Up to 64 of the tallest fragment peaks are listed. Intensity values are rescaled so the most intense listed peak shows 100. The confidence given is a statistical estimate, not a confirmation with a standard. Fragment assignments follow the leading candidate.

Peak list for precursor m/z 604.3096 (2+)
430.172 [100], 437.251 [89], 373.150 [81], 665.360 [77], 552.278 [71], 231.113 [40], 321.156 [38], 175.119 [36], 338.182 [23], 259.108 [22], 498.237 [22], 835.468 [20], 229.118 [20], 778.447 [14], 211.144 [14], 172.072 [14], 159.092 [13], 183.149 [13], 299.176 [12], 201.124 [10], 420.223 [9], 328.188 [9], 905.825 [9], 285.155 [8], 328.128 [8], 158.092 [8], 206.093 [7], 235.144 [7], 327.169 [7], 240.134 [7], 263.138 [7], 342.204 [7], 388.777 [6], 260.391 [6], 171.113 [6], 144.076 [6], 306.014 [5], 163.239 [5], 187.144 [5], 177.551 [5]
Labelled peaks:
y1 +R: 175.119
y2 +Y: 338.182
y3 +V: 437.251
y4 +D: 552.278
y5 +I: 665.360
y6 +L: 778.447
y7 +G: 835.468
b2 +(-17.03)-QF: 259.108
b3 +N: 373.150
b4 +G: 430.172
y1-NH3: 158.092
y2-NH3: 321.156
y3-NH3: 420.223
a2: 231.113
internal-NG-CO: 144.076
internal-GL: 171.113
internal-NG: 172.072
internal-ID-CO: 201.124
internal-ID: 229.118
internal-VY-CO: 235.144
internal-VY: 263.138
internal-NGL: 285.155
internal-IDV: 328.188
internal-LID: 342.204
Best candidate: (-17.03)-QFNGLIDVYR
P(correct): 99%
Formula: C56H82N14O16
Intensity explained: 83%
Cleavages seen: 8 of 9
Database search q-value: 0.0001
Organism: Madurella mycetomatis
Order not shown by the fragments: Q1-F2

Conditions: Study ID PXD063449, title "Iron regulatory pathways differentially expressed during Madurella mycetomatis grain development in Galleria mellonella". Material from Madurella mycetomatis was analysed. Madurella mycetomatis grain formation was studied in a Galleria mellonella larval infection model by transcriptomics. Sample details: strain: MM55; material: mycelia; treatment: iron limitation; time: 7 days; medium: iron-deplete yeast nitrogen base with glucose and glutamine, pH 6.5; extract: SDS lysate, FASP tryptic digest. For digestion, trypsin was used. Measured on Q Exactive (HCD).